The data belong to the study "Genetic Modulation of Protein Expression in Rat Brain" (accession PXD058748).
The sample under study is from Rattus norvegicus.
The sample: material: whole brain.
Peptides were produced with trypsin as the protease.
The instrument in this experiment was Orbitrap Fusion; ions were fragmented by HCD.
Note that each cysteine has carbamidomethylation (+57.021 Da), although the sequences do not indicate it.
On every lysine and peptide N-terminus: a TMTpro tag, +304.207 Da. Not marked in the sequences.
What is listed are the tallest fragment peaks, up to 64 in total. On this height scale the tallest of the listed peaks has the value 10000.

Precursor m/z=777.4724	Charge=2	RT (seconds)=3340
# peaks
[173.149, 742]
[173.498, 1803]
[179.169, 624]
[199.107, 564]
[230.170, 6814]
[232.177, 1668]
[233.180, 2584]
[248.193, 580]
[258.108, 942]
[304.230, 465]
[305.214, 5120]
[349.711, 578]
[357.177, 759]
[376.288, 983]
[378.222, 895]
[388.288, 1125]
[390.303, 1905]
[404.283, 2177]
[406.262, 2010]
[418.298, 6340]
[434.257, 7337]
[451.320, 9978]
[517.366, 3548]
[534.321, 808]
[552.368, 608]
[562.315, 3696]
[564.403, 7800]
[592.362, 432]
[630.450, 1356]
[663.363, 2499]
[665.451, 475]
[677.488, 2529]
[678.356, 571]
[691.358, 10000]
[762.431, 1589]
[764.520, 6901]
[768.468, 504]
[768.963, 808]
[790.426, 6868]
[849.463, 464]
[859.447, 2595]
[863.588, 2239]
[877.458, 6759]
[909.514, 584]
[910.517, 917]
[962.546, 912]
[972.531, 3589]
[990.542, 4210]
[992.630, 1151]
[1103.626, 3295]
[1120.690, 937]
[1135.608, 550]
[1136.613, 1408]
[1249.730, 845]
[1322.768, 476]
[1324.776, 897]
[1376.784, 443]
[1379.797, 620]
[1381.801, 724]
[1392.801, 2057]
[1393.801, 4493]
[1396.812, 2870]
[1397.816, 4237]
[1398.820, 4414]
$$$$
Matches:
1. EQEVSILK	confident, 99%
PTMs: only the fixed ones; Chemical formula: C57[13C]14H122N12[15N]4O21; Matched intensity: 61%; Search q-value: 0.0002; Taxon: Rattus norvegicus; Stretches of unproven order: none
Ion assignments:
- 451.320: y1
- 564.403: y2
- 677.488: y3
- 764.520: y4
- 863.588: y5
- 992.630: y6
- 1120.690: y7
- 434.257: b1
- 562.315: b2
- 691.358: b3
- 790.426: b4
- 877.458: b5
- 990.542: b6
- 1103.626: b7
- 859.447: b5-H2O
- 972.531: b6-H2O
- 406.262: a1
- 534.321: a2
- 663.363: a3
- 762.431: a4
- 849.463: a5
- 962.546: a6
- 768.468: prec-H2O++
- 768.963: prec-NH3++
- 258.108: internal-QE
- 357.177: internal-QEV
- 305.214: whole tag